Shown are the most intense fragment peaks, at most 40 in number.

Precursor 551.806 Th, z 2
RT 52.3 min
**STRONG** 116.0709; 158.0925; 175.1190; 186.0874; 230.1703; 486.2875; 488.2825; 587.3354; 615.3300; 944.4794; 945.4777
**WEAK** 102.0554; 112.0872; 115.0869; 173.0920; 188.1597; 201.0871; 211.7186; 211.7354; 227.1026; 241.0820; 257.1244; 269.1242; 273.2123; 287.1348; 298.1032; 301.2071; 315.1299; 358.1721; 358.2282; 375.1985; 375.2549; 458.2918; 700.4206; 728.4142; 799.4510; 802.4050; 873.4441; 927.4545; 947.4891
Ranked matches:
1. [+229.1629]-AGQEIAER | very strong
Chemical formula: C43[13C]4H80N13[15N]O16
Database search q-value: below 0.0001
Source protein: LD13895p (velo, Q9VRY4)
Residues: 791-798
Protein's organism: Drosophila melanogaster
Ions assigned: 102.0554 imm E; 112.0872 imm R-NH3; 158.0925 y1-NH3; 173.0920 AE-CO internal; 175.1190 y1; 186.0874 GQ internal; 201.0871 AE internal; 230.1703 cleaved tag; 273.2123 a1; 287.1348 y2-NH3; 301.2071 b1; 315.1299 GQE internal; 358.1721 y3-NH3; 358.2282 b2; 375.1985 y3; 458.2918 a3; 486.2875 b3; 488.2825 y4; 587.3354 a4; 615.3300 b4; 700.4206 a5; 728.4142 b5; 799.4510 b6; 802.4050 y7

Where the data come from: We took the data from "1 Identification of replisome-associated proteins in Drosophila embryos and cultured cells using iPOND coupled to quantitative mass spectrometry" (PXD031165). Sampled organism(s): Drosophila melanogaster. Experimental condition: material: whole embryos; time: 3-5 h after egg laying (post-MZT); extract: iPOND streptavidin pull-down of EdU-labelled nascent chromatin; multiplexed conditions: EdU pulse and thymidine chase replicates. Digestion was done with trypsin. Precursor fragmentation: HCD.